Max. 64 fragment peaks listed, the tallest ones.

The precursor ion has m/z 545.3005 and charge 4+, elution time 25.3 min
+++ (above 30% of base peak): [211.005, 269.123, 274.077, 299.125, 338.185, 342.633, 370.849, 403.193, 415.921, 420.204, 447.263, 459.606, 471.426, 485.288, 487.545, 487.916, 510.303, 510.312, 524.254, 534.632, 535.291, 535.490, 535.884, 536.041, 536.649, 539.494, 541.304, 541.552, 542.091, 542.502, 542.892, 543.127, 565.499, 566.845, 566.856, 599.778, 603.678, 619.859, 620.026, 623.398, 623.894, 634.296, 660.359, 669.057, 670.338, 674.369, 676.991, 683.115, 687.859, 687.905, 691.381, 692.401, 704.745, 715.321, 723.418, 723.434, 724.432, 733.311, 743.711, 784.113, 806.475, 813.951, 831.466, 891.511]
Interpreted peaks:
y_2+ 338.185
y_5+ 691.381
y_7+ 891.511
y_8++ 510.303
y_9++ 566.845
y_10++ 623.398
y_10+++ 415.921
y_11++ 687.905
y_12++ 723.434
y_14++ 831.466
b_4+ 420.204
b_13++ 687.859
y_5-NH3+ 674.369
b_7-H2O+ 715.321
y_10++ M+1 623.894
Best candidate: HQGPPDTAEIIKSLPQKYR 99%
Calculated monoisotopic mass: 2177.1593 Da | Backbone bonds with an ion: 11 of 18 | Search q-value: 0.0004 | Residues whose order the peaks leave open: H1-P4, D6-T7, P15-K17, Y18-R19

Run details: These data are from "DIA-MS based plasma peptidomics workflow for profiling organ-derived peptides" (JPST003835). Derived from Mus musculus. Experimental condition: material: liver; extract: endogenous peptide extract. Protease digestion: not performed. Which instrument? timsTOF HT.